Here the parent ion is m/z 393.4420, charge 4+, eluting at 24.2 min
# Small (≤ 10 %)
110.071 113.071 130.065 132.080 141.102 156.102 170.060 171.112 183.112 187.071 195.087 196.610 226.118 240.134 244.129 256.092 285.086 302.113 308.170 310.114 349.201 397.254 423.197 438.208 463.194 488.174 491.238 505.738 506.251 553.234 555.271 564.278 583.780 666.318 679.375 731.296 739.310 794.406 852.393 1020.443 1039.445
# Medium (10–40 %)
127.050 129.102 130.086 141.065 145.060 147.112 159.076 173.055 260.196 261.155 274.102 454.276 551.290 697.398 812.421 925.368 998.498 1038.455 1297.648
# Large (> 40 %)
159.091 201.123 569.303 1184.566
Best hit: TGDIGEWDKN(+0.98)GHLK [99%]
Modifications: deamidation on N10
Precursor error: -2.2 ppm
Cleavages seen: 12 of 13
From protein: AMP-dependent synthetase/ligase domain-containing protein (SMACR_01764, A0A8S9A0U6)
Residues: 546-559
Observed mass: 1569.739 Da
Ion assignments: 147.112 = y1+, 260.196 = y2+, 397.254 = y3+, 454.276 = y4+, 569.303 = y5+, 697.398 = y6+, 349.201 = y6++, 812.421 = y7+, 998.498 = y8+, 564.278 = y9++, 1184.566 = y10+, 1297.648 = y11+, 159.076 = b2+, 274.102 = b3+, 129.102 = y1-H2O+, 130.086 = y1-NH3+, 794.406 = y7-H2O+, 491.238 = y8-NH3++, 555.271 = y9-H2O++, 583.780 = y10-H2O++, 141.065 = b2-H2O+, 256.092 = b3-H2O+, 145.060 = internal-GD-CO, 171.112 = internal-IG, 173.055 = internal-GD, 187.071 = internal-GE, 195.087 = internal-GH, 244.129 = internal-DK, 302.113 = internal-WD, 308.170 = internal-GHL, 310.114 = internal-N(+0.98)GH, 423.197 = internal-N(+0.98)GHL, 438.208 = internal-KN(+0.98)GH, 488.174 = internal-GEWD, 110.071 = Imm-H, 159.091 = Imm-W

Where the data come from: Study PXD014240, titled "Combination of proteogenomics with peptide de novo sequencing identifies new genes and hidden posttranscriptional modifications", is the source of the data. Sample source (organism): Sordaria macrospora. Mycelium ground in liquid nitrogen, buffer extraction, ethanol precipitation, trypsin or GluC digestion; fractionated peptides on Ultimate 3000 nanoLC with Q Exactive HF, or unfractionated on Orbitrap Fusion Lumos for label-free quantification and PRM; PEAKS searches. The proteins had been digested by trypsin.